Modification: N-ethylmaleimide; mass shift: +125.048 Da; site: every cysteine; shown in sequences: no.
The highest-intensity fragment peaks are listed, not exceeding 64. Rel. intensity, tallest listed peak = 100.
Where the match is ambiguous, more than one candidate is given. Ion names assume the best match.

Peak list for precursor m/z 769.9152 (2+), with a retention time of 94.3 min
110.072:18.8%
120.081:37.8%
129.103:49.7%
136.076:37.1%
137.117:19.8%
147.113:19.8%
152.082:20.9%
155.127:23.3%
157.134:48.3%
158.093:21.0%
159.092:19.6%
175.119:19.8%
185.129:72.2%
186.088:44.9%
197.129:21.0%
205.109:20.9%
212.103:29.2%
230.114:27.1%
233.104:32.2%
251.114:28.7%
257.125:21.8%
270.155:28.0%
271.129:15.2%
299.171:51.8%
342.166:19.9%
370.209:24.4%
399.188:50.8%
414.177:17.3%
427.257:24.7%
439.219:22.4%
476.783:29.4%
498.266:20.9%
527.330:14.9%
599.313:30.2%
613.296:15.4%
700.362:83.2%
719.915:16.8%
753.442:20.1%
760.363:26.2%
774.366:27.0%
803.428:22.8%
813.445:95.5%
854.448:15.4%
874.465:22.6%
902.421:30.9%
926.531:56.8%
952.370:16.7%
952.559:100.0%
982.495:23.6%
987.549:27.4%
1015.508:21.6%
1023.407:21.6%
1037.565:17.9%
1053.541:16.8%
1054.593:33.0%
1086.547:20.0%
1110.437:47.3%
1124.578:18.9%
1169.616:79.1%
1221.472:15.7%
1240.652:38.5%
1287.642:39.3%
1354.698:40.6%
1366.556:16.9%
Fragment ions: 813.445 (y7); 700.362 (y6); 1169.616 (y10); 185.129 (b2); 926.531 (y8); 299.171 (b3); 157.134 (a2); 1354.698 (y12); 1240.652 (y11); 1054.593 (y9); 599.313 (y5); 270.155 (y2); 370.209 (b4); 155.127 (y1); 257.125 (int. ANA); 498.266 (y4); 137.117 (y1-H2O); 1037.565 (y9-NH3); 613.296 (b6)
Top candidate: IANADQLLTTDIDK[+8.0142] [0.99]
Mods: a heavy SILAC label on K14 | Formula: C59[13C]6H111N15[15N]2O25 | Matched intensity: 40% | Bond coverage: 11 of 13 | Source protein: ATP-binding cassette sub-family D member 3 (Abcd3, Q9VWC8) | Protein positions: 186-199 | Species: Drosophila melanogaster | Measured neutral mass: 1537.816 Da | Residues the ladder does not order: I1-A2, D11-I12

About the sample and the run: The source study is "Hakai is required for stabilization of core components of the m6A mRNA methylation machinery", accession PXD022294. The sample was taken from Drosophila melanogaster. Digestion enzyme: trypsin. Spectra were acquired by HCD fragmentation; the instrument was Q Exactive Plus.